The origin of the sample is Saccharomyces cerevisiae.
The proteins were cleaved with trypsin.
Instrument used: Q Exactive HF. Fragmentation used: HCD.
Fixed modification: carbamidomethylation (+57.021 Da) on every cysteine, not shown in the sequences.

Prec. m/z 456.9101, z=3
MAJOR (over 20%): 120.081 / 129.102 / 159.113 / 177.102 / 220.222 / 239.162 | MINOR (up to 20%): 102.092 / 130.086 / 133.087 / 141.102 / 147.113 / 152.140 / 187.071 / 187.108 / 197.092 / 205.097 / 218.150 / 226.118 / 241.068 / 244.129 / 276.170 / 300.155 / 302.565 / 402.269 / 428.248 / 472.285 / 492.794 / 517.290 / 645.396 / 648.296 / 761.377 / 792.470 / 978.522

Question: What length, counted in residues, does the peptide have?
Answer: 13 amino acid residues.

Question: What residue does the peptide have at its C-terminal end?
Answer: Lysine, i.e. K.

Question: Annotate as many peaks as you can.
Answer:
147.113: y1
218.150: y2
402.269: y4
517.290: y5
645.396: y6
792.470: y7
978.522: y9
205.097: b2
129.102: y1-H2O
130.086: y1-NH3
177.102: a2
159.113: int SV-CO
187.071: int GE
187.108: int SV
244.129: int KD
276.170: int FK
300.155: int DAL
428.248: int KDAL
120.081: imm. F

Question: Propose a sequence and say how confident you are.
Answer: {"GFSVGEFKDALAK": "99%"}